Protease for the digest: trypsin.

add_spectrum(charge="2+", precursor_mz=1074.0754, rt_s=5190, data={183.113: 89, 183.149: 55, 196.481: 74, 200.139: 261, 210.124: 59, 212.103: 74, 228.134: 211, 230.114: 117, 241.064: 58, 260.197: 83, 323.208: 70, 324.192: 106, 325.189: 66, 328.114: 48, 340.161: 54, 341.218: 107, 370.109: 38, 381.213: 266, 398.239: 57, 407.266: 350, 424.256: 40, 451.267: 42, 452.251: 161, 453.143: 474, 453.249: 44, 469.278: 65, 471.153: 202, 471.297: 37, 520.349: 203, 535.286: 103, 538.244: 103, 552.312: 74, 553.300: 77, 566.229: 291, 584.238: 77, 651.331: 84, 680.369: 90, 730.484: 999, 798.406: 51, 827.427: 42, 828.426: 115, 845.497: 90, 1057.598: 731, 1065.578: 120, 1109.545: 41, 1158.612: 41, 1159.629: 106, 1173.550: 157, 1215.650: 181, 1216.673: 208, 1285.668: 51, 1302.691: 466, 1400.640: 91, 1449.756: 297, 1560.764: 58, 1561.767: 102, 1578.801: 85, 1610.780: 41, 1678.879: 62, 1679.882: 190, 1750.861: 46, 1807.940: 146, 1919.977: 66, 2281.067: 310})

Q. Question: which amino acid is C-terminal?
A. Lysine, i.e. K.

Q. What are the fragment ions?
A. y2 (260.197) | y3 (407.266) | y4 (520.349) | y6 (730.484) | y7 (845.497) | y9 (1057.598) | y11 (1215.650) | y12 (1302.691) | y13 (1449.756) | y15 (1678.879) | y18 (1919.977) | b2 (228.134) | b3 (341.218) | b4 (398.239) | b5 (469.278) | y12-NH3 (1285.668) | b2-H2O (210.124) | b3-H2O (323.208) | b3-NH3 (324.192) | b4-NH3 (381.213) | b5-H2O (451.267) | b5-NH3 (452.251) | b6-H2O (552.312) | b6-NH3 (553.300) | b7-H2O (680.369) | b8-H2O (827.427) | b8-NH3 (828.426) | b14-NH3 (1400.640) | b16-NH3 (1610.780) | a2 (200.139) | int. TQ-H2O (212.103) | int. TQ (230.114) | int. PDD (328.114) | int. PIIF (471.297) | int. PDDPII (651.331)

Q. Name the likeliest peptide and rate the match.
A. QVLGATQFSGTPDDPIIFLK
P(correct): 0.99

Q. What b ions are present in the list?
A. b2, b3, b4 and b5.

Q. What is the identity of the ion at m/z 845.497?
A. The ion y7 gives the peak at m/z 845.497; it corresponds to the last 7 residues (DPIIFLK), charge 1+.